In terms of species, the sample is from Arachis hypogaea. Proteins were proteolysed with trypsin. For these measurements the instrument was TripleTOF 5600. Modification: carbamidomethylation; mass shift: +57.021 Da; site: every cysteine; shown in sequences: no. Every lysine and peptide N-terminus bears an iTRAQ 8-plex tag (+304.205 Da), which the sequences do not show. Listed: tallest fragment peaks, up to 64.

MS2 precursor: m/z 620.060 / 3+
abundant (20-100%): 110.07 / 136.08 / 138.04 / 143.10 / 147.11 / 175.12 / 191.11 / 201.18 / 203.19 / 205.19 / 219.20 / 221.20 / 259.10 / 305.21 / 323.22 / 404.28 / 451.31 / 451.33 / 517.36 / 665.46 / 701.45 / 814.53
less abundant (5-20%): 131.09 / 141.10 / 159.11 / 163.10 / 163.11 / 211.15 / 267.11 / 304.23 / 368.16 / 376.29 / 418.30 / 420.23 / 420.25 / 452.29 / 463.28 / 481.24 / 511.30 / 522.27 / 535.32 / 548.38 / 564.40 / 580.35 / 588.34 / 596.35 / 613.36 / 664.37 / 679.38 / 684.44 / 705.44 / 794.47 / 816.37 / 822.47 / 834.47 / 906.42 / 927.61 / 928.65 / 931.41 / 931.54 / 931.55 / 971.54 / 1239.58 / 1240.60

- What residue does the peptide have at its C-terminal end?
  K = lysine.

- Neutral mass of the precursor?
  1857.158 Da, where the mass equals 3 times (m/z − 1.00728).

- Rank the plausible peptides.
  1. VLPSIIHETLK | 0.99

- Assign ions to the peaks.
  110.07 -> imm. H | 404.28 -> b1+ | 517.36 -> b2+ | 451.33 -> y1+ | 305.21 -> tag ion | 814.53 -> b5+ | 701.45 -> b4+ | 665.46 -> y3+ | 931.55 -> y5+ | 564.40 -> y2+ | 376.29 -> a1+ | 927.61 -> b6+ | 368.16 -> internal HET | 481.24 -> internal IHET

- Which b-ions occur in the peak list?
  b1, b2, b4, b5 and b6.